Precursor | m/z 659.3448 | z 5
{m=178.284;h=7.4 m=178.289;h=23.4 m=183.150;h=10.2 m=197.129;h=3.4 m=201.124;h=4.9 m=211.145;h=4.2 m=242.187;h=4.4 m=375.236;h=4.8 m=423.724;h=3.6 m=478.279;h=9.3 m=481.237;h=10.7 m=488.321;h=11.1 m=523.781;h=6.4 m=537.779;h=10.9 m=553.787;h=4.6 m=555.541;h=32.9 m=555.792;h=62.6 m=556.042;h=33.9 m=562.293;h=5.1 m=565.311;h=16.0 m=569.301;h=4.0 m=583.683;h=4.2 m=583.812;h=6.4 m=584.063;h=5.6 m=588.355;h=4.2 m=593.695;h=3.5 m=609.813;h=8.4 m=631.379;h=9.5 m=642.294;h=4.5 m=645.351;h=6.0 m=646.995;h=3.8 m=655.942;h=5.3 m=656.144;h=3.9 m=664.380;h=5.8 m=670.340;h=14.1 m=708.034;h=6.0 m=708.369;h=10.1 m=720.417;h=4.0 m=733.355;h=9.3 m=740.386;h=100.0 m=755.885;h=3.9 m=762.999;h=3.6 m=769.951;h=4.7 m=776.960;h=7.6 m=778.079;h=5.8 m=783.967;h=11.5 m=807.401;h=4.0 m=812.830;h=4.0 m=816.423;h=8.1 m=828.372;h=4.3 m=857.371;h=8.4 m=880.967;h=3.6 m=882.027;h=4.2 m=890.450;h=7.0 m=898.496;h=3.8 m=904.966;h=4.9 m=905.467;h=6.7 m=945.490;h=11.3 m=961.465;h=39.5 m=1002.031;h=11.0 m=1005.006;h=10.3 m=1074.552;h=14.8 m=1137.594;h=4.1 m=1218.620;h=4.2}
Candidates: {"LKNDFDLDLPIAEWLDKEPE(me)LHEETLR": "less likely", "LKNDFDLDLPIAEWLDKEPELHE(me)ETLR": "less likely", "LKNDFDLDLPIAEWLDKEPELHEE(me)TLR": "less likely"}
The peaks do not settle the modification site.
Measured neutral mass: 3291.688 Da
Fragment matches under the best match: 242.187 [b2], 423.724 [b7(2+)], 481.237 [b8(2+)], 537.779 [b9(2+)], 569.301 [y9(2+)], 655.942 [p-NH3(5+)], 656.144 [p-NH3(5+)+i], 670.340 [y16(3+)], 708.034 [y17(3+)], 708.369 [y17(3+)+i], 733.355 [b6], 740.386 [y18(3+)], 778.079 [y19(3+)], 816.423 [y20(3+)], 904.966 [y14(2+)], 905.467 [y14(2+)+i], 961.465 [b8], 1005.006 [y16(2+)], 1074.552 [b9], 1137.594 [y9]

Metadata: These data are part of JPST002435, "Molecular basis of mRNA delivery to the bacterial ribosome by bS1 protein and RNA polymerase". Sample species: Escherichia coli. The sample: fraction: peptide SEC fraction 6. Proteins were subjected to digestion with trypsin. Data were collected with HCD fragmentation on Orbitrap Fusion Lumos.